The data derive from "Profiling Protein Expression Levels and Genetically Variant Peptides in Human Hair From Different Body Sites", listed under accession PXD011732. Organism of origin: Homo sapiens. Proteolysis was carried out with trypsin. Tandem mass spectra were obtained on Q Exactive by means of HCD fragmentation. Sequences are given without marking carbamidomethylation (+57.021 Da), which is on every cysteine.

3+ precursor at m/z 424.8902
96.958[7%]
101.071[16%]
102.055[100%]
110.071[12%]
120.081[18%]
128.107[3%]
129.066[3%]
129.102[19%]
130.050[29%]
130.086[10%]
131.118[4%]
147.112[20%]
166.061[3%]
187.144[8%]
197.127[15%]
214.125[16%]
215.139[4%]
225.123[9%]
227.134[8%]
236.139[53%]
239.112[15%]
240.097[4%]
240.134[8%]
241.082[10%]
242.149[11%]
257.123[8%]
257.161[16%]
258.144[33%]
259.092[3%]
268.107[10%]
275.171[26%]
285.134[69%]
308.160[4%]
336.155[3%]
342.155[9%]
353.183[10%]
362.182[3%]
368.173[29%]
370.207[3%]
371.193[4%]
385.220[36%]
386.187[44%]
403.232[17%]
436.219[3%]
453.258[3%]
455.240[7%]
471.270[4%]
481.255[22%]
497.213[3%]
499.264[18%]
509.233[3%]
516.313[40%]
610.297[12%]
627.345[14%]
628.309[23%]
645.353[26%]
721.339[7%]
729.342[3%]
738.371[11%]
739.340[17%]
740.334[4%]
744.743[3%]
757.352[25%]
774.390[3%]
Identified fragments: y1 +K (147.112), y2 +Q (275.171), y3 +Q (403.232), y4 +L (516.313), y5 +E (645.353), y6 +E (774.390), b2 +FH (285.134), b3 +T (386.187), b4 +I (499.264), b5 +E (628.309), b6 +E (757.352), y1-H2O (129.102), y1-NH3 (130.086), y2-H2O (257.161), y2-NH3 (258.144), y3-H2O (385.220), y5-H2O (627.345), b3-H2O (368.173), b4-H2O (481.255), b5-H2O (610.297), b6-H2O (739.340), a4 (471.270), int TI-CO (187.144), int TI-H2O (197.127), int TI (215.139), int HT (239.112), int EE-H2O (241.082), int LQ (242.149), int QQ (257.123), int EE (259.092), int ELQ-H2O (353.183), int LQQ (370.207), int ELQ (371.193), Q immonium (101.071), E immonium (102.055), H immonium (110.071), F immonium (120.081)
Peptide call: FHTIEELQQK (confidence 99%)
Modified residues: none | Calculated monoisotopic mass: 1271.6510 Da | Explained intensity: 77% | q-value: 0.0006 | Protein: Keratin, type I cuticular Ha8 (KRT38, O76015) | Protein's organism: Homo sapiens | Measured neutral mass: 1271.649 Da | Specificity: one end was not made by the enzyme | Order not fixed by the main ion series: F1-H2